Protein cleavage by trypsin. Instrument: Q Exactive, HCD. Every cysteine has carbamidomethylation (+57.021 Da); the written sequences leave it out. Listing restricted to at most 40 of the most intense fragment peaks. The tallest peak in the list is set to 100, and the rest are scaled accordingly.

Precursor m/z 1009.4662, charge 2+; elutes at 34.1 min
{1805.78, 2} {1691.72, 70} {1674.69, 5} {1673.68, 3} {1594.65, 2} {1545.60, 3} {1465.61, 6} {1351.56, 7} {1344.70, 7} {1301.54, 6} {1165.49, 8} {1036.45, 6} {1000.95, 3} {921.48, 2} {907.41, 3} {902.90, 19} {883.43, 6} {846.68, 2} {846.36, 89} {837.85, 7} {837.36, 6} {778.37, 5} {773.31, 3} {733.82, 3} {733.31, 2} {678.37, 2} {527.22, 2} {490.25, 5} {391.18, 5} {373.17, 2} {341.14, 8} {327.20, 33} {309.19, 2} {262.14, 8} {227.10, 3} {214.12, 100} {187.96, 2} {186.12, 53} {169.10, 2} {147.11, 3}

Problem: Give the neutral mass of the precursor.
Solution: 2016.918 Da = 2 × (m/z − 1.00728).

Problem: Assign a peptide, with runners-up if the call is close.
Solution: NVIPENWEEECKVEDK
Confidence in the match: high
Close rivals: n/a

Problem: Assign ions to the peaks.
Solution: {"147.11": "y1 +K", "262.14": "y2 +D", "391.18": "y3 +E", "490.25": "y4 +V", "778.37": "y6 +CK", "907.41": "y7 +E", "1036.45": "y8 +E", "1165.49": "y9 +E", "1351.56": "y10 +W", "1465.61": "y11 +N", "733.31": "y11^2", "1594.65": "y12 +E", "1691.72": "y13 +P", "846.36": "y13^2", "902.90": "y14^2 +I", "214.12": "b2 +NV", "327.20": "b3 +I", "373.17": "y3-H2O", "1674.69": "y13-NH3", "837.36": "y13-H2O^2", "837.85": "y13-NH3^2", "309.19": "b3-H2O", "186.12": "a2", "1000.95": "p-NH3^2", "227.10": "int. PE", "341.14": "int. PEN", "527.22": "int. PENW", "733.82": "y11^2+i"}

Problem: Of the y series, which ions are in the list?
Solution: y1, y2, y3, y4, y6, y7, y8, y9, y10, y11, y12, y13 and y14.

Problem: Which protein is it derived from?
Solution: Acid phosphatase (PSYICH_LOCUS10481, A0A9P0D4T7), residues 362 to 377.